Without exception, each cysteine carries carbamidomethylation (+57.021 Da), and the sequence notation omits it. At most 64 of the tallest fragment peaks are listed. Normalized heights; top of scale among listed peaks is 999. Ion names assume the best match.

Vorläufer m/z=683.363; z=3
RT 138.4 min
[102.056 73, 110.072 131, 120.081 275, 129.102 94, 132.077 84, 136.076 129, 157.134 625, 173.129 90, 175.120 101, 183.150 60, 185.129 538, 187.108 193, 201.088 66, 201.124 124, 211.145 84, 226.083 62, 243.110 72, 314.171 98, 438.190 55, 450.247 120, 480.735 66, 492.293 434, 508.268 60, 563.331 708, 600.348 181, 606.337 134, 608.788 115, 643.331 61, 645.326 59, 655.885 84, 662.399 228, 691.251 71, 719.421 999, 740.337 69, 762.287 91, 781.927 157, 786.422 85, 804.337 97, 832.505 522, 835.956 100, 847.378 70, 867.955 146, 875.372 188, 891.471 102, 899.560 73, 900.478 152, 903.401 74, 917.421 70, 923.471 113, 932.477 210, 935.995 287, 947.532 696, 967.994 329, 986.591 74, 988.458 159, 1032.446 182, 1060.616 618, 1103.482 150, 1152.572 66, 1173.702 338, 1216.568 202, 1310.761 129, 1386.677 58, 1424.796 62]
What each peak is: 492.293 (y4), 563.331 (y5 +A), 662.399 (y6 +V), 719.421 (y7 +G), 832.505 (y8 +I), 947.532 (y9 +D), 1060.616 (y10 +I), 1173.702 (y11 +L), 1310.761 (y12 +H), 655.885 (y12++), 1424.796 (y13 +N), 786.422 (y14++ +M[+15.9949]), 867.955 (y15++ +Y), 932.477 (y16++ +E), 967.994 (y17++ +A), 185.129 (b2 +IA), 314.171 (b3 +E), 875.372 (b7), 438.190 (b7++), 988.458 (b8 +L), 1216.568 (b10 +ID), 608.788 (b10++), 1386.677 (b12 +IG), 835.956 (y15-CH4SO++), 900.478 (y16-CH4SO++), 923.471 (y16-H2O++), 935.995 (y17-CH4SO++), 1152.572 (b10-CH4SO), 157.134 (a2), 847.378 (a7), 201.088 (int. AE), 102.056 (Imm-E), 110.072 (Imm-H), 120.081 (Imm-F), 136.076 (Imm-Y)
Peptide candidates: {"IAEYM[+15.9949]NHLIDIGVAGFRI": "50%", "IAEYM[+15.9949]NHLIDIGVAGFRL": "50%"}
Mass alone cannot separate the I and L versions.

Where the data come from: The sample originates from Homo sapiens. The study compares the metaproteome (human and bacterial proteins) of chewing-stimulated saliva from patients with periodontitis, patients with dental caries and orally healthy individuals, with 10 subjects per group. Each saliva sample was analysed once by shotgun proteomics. Recorded for this sample: material: stimulated saliva; extract: LysC and trypsin digest; method: nano-LC C18 reversed phase, Q Exactive HF, top12 DDA HCD. Spectra were acquired by HCD fragmentation.